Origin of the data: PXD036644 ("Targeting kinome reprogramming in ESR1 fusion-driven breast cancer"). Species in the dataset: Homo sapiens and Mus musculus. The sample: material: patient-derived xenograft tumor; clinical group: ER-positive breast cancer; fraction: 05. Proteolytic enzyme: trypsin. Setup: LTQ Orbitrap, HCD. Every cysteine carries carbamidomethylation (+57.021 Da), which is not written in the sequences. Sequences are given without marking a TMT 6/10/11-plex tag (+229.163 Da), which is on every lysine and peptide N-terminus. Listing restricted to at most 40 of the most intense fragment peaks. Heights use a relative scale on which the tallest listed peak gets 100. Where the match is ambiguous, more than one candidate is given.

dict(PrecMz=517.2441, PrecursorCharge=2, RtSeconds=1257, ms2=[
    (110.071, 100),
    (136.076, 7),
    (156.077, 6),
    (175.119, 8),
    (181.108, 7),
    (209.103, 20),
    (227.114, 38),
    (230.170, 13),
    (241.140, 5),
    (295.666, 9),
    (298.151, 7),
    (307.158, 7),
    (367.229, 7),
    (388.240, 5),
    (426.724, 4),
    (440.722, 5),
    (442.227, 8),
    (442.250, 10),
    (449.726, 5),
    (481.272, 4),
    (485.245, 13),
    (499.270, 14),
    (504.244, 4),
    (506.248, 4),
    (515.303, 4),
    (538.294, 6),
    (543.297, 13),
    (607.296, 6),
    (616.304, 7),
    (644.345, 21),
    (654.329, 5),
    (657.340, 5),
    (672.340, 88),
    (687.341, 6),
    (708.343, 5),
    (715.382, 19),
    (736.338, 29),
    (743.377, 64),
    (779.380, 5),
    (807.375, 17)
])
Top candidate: M(ox)ETEAHA (99%)
Formula: C39[13C]4H69N10[15N]O16S
Calculated mass: 1032.4749 Da
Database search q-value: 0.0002
From protein: Carbonic anhydrase 12 (CA12, O43570)
Location: 348-354
Stretches of unproven order: M1-E2, H6-A7
Fragment assignments: Imm-H at 110.07, y2-H2O at 209.10, y2 at 227.11, cleaved tag at 230.17, y3 at 298.15, b2-CH4SO at 442.25, precursor-CH4SO²⁺ at 485.25, b2 at 506.25, b3-CH4SO at 543.30, b3 at 607.30, b4-CH4SO at 672.34, a4 at 708.34, b4 at 736.34, b5-CH4SO at 743.38, a5 at 779.38, b5 at 807.38